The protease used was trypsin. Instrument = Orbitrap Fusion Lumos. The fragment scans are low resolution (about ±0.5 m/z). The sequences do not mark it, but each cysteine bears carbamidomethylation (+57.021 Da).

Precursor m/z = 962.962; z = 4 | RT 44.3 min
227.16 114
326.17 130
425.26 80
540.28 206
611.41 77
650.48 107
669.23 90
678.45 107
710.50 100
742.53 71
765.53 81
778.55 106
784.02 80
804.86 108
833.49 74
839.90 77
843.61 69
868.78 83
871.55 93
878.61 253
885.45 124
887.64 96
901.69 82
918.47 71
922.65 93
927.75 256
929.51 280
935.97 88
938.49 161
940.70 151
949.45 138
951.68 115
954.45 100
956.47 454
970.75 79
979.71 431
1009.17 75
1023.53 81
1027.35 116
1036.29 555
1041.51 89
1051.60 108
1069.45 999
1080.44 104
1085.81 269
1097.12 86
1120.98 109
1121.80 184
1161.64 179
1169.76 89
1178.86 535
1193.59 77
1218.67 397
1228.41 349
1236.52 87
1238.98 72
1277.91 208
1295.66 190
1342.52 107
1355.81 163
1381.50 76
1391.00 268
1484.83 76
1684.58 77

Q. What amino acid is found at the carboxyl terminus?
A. That is arginine (R).

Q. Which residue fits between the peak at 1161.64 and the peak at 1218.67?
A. That is a gap of 57.03, so it matches glycine (G) (residue mass 57.02).

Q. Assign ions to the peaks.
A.
650.48,y6
669.23,b6
678.45,y13++
765.53,y7
778.55,y15++
804.86,b15++
878.61,y8 or y17++
885.45,b8
927.75,y27+++
938.49,b9-H2O
949.45,y9
956.47,b9
970.75,y19-H2O++
979.71,y19++
1036.29,y20++
1041.51,a10
1051.60,b10-H2O
1069.45,b10
1085.81,y21++
1120.98,y22++
1161.64,y11
1169.76,y23-H2O++
1178.86,y23++
1193.59,y34+++
1218.67,y12
1228.41,y24++
1277.91,y25++
1295.66,b12
1342.52,y26++
1355.81,y13
1391.00,y27++
1484.83,y14

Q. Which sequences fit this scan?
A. EAAEHMSEAIPEVVDAVLTTAEAEHGPDAIDAVAFSR (99%)